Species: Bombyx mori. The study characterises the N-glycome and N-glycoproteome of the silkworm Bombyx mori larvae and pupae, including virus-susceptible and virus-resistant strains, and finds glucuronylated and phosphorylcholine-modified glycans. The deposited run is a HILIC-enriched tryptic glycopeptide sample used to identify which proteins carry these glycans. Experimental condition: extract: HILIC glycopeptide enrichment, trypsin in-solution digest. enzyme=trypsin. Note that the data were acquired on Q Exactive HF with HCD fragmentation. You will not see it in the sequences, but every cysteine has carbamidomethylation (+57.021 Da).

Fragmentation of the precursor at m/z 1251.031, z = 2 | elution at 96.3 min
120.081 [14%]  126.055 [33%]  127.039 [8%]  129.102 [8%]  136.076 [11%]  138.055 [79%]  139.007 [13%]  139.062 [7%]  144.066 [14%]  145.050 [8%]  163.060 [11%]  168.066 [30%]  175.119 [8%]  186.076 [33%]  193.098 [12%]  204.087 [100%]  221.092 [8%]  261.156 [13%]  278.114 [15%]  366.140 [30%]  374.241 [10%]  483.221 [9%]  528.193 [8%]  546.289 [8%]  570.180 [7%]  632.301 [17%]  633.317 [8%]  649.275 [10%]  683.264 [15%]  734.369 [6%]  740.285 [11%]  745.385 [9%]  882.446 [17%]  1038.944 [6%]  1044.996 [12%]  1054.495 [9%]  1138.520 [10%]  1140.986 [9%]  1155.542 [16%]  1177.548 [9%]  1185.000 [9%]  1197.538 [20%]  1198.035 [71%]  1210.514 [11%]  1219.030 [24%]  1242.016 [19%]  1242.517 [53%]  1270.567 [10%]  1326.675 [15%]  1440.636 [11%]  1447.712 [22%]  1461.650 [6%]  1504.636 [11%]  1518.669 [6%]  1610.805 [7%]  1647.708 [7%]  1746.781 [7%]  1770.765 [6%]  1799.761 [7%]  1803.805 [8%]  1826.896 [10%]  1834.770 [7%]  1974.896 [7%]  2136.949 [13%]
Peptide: GYGFGGGAGCLSM(ox)DTGDHLKGENAGG
ID confidence: strong
Modifications: oxidation on M13
Elemental formula: C102H153N31O39S2
Theoretical neutral mass: 2500.0383 Da
Backbone bonds with an ion: 12 of 25
Protein match: Muscle LIM protein (692826, Q2F677)
Protein positions: 71-96
Organism: Bombyx mori
Precursor neutral mass: 2500.047 Da
Termini: one end was not made by the enzyme
Peak assignments: immonium F = 120.081 | immonium Y = 136.076 | a2 = 193.098 | b2 = 221.092 | b3 = 278.114 | y7 = 632.301 | b8-H2O = 649.275 | y8 = 745.385 | y9 = 882.446 | y22++ = 1038.944 | y11 = 1054.495 | y12-NH3 = 1138.520 | y24++ = 1140.986 | y12 = 1155.542 | b24++ = 1185.000 | precursor-CH4SO++ = 1219.030 | precursor-H2O++ = 1242.016 | precursor-NH3++ = 1242.517 | y13 = 1270.567 | y15-CH4SO = 1440.636 | y15 = 1504.636 | y18-CH4SO = 1770.765 | y18 = 1834.770